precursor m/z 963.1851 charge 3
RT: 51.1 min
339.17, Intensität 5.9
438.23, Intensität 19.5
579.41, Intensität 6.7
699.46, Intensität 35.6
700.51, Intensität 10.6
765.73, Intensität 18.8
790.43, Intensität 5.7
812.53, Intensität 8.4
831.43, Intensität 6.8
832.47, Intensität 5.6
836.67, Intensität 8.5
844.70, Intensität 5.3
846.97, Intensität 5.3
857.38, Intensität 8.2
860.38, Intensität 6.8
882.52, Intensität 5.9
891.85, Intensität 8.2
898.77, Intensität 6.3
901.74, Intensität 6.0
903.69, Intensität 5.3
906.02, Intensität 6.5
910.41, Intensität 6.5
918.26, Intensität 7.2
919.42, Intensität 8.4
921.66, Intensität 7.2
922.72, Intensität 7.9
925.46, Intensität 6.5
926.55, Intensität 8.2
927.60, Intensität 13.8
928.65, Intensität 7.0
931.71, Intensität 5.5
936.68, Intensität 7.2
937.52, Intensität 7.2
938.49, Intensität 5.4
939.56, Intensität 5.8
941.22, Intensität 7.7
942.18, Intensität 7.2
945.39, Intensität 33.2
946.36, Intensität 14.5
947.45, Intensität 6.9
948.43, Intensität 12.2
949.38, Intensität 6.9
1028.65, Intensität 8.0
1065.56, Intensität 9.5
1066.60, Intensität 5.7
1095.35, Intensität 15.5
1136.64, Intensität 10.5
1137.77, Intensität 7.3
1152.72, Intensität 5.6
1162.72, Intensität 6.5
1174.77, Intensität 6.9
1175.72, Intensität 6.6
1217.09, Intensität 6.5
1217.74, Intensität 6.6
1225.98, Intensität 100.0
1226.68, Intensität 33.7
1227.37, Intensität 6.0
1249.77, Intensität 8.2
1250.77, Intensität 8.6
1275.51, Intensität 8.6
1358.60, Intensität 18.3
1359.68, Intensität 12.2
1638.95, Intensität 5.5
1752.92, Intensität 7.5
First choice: PAAVVPPTGPGM[Oxidation]APVPTGVFTDIPISNIR, probability 0.75 or PAAVVPPTGP[Oxidation]GMAPVPTGVFTDIPISNIR, probability 0.10
Taxon: Homo sapiens; Observed mass: 2886.533 Da
Interpreted peaks for the leading candidate: {"339.17": "b4", "438.23": "b5", "699.46": "y6", "700.51": "y6 13C", "765.73": "y14(2+)", "790.43": "b9", "812.53": "y7", "857.38": "b19(2+)", "921.66": "b20-H2O(2+)", "926.55": "b11-H2O", "927.60": "y8", "928.65": "y8 13C", "1028.65": "y9", "1095.35": "b23(2+)", "1162.72": "b13", "1225.98": "y24(2+)", "1275.51": "y25(2+)", "1358.60": "b15", "1359.68": "b15 13C"}

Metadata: This sample is of Homo sapiens origin. Conditions of this sample: strain: HEK293T; material: cells; treatment: bait: MALAT1-targeting guide RNA; method: CARPID proximity labelling, LC-MS/MS. Protein cleavage by trypsin. Low-resolution MS/MS; allow 0.5 m/z on fragment masses.